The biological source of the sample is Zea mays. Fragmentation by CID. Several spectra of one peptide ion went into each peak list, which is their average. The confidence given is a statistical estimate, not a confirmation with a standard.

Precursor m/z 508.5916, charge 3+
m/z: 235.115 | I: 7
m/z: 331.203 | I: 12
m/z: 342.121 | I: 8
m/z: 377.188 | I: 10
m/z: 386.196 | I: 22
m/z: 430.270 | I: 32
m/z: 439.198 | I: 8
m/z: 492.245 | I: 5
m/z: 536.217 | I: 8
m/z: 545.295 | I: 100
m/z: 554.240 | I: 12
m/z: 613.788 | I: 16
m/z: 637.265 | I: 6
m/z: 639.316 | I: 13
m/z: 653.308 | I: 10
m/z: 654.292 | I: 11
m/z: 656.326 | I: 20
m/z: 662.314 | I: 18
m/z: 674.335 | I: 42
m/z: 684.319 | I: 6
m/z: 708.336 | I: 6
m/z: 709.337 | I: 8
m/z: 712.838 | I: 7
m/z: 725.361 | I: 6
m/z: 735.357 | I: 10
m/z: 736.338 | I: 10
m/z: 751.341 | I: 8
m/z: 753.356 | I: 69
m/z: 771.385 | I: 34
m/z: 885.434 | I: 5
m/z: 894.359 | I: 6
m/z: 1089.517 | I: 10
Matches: {"VTPHGFNPEDVGVR": "99%"}
Molecular formula: C67H102N20O21
Calculated monoisotopic mass: 1522.7528 Da
Backbone bonds with an ion: 11 of 13
Ions assigned:
235.115,int. PH
331.203,y3
342.121,int. PED
386.196,y7²⁺
430.270,y4
439.198,int. PHGF
492.245,b5
545.295,y5
613.788,y11²⁺
639.316,b6
653.308,y12-H2O²⁺
656.326,y6-H2O
662.314,y12²⁺
674.335,y6
712.838,y13²⁺
725.361,a7
753.356,b7
771.385,y7
885.434,y8
1089.517,y10